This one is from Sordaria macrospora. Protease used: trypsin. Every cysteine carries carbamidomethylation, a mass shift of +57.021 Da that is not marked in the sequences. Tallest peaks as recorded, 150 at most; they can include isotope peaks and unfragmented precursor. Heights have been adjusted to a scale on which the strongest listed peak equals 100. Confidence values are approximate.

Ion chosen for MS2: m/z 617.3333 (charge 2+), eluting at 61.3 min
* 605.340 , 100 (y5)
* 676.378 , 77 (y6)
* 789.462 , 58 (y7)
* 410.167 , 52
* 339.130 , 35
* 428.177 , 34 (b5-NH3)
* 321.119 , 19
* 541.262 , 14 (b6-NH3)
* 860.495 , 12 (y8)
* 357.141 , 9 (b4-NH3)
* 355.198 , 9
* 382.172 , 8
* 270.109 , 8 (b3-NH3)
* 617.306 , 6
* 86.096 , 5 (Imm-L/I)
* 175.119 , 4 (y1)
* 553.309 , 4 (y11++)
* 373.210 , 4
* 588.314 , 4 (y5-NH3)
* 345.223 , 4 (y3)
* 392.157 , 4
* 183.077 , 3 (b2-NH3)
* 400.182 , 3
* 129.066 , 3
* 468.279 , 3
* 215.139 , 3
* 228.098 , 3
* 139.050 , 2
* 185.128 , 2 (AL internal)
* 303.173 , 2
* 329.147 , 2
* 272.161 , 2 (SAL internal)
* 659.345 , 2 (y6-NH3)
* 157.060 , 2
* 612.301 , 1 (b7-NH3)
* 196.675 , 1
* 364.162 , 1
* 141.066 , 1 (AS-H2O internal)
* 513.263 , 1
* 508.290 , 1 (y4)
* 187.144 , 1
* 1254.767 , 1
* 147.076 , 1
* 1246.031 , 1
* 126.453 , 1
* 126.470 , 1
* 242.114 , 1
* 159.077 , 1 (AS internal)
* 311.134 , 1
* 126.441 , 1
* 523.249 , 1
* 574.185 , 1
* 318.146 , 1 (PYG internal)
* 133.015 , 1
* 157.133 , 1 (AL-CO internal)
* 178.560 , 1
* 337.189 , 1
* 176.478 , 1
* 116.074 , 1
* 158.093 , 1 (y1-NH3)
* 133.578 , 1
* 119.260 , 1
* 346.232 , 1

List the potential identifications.
QASSALAPYGIR
Reliability: 99%
Could also be: none in contention